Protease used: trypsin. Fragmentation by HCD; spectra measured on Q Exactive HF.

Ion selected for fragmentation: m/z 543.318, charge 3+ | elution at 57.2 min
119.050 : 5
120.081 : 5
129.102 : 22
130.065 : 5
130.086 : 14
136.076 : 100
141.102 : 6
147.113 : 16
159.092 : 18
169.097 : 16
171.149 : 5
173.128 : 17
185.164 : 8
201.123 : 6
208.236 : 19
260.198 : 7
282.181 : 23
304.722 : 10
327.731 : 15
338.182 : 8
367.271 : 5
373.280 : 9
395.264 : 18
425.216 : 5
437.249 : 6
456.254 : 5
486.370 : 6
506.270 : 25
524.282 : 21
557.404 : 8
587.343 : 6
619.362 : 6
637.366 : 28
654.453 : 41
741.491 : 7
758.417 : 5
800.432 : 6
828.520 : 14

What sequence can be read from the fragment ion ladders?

Charge 3+ and m/z 543.318 put the neutral mass of the precursor at 1626.932 Da.

y series, reading in from the C-terminus, initial value water plus a proton (19.018):
y1 147.113: +128.095 = K
y2 260.198: +113.085 = L/I
y3 373.280: +113.082 = L/I
y4 486.370: +113.090 = L/I
y5 557.404: +71.034 = A
y6 654.453: +97.049 = P
y7 741.491: +87.038 = S
y8 828.520: +87.029 = S
Remaining mass between the last y ion and MH+: 799.42 = a gap of unknown composition

b series, N-terminal end first, starting from the mass of a proton (1.007):
b2 201.123: +200.116 = maybe L/I + S, or T + V; order not shown
b3 338.182: +137.059 = H
b4 425.216: +87.034 = S
b5 524.282: +99.066 = V
b6 637.366: +113.084 = L/I
b7 800.432: +163.066 = Y

Putting the steps together: [200.116]HSVLYSSPALLLK. This is not a full sequence. I and L are not distinguished.

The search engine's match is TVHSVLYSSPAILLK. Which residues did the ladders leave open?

TV accounts for the 200.116 gap (calc. 200.116).
Its calculated mass is 1626.934 Da, and the precursor gives 1626.932.

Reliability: near certain
Fragment assignments: immonium Y (136.08) | y_6 (654.45) | b_6 (637.37) | b_5-H2O (506.27) | int(PAI) (282.18) | y_1-H2O (129.10) | b_5 (524.28) | int(PAIL) (395.26) | a_2 (173.13) | int(PA) (169.10) | y_1 (147.11) | y_6^2+ (327.73) | y_1-NH3 (130.09) | y_8 (828.52) | y_3 (373.28) | y_5 (557.40) | b_3 (338.18) | y_2 (260.20) | y_7 (741.49) | int(PA-CO) (141.10) | b_2 (201.12) | b_7 (800.43) | int(HSVL) (437.25) | b_6-H2O (619.36) | y_4 (486.37) | b_4 (425.22)